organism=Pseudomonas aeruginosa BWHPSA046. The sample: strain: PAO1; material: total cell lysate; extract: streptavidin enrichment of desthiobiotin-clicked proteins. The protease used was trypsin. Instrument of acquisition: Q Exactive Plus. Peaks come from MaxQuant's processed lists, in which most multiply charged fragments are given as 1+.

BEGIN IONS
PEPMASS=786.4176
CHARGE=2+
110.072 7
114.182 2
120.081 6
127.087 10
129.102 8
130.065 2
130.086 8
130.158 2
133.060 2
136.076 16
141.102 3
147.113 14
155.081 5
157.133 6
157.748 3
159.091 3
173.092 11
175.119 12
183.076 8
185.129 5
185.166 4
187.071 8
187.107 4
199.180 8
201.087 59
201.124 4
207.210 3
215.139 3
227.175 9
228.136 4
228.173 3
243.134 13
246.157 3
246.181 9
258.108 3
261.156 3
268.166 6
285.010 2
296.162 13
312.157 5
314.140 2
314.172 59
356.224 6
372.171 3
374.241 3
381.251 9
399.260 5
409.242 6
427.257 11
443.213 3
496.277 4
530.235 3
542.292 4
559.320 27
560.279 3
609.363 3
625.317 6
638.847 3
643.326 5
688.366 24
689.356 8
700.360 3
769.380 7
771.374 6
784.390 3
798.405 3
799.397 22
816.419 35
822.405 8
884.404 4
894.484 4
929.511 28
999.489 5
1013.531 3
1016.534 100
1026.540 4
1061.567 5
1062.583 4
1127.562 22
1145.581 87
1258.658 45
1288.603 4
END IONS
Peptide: EALLESLQEGQQVK
Posterior probability: 99%
Calculated monoisotopic mass: 1570.8203 Da
Precursor mass error: +0.3 ppm
Share of listed intensity explained: 77%
Source protein: Small ribosomal subunit protein bS1 (rpsA, Q9HZ71)
Position in protein: 183-196
Species: Pseudomonas aeruginosa
Fragment assignments:
y1-H2O 129.102
y1-NH3 130.086
y1 147.113
int AL-CO 157.133
a2 173.092
b2-H2O 183.076
int AL 185.129
int EG 187.071
int LL-CO 199.180
b2 201.087
int SL 201.124
int LE-CO 215.139
int LL 227.175
int QV 228.136
y2-H2O 228.173
int LE 243.134
y2 246.181
int QE 258.108
b3-H2O 296.162
b3 314.172
y3 374.241
a4 399.260
b4-H2O 409.242
b4 427.257
y5-NH3 542.292
y5 559.320
b6-H2O 625.317
b6 643.326
y6 688.366
y7-H2O 798.405
y7-NH3 799.397
y7 816.419
y8 929.511
b9 1013.531
y9 1016.534
y10-H2O 1127.562
y10 1145.581
y11 1258.658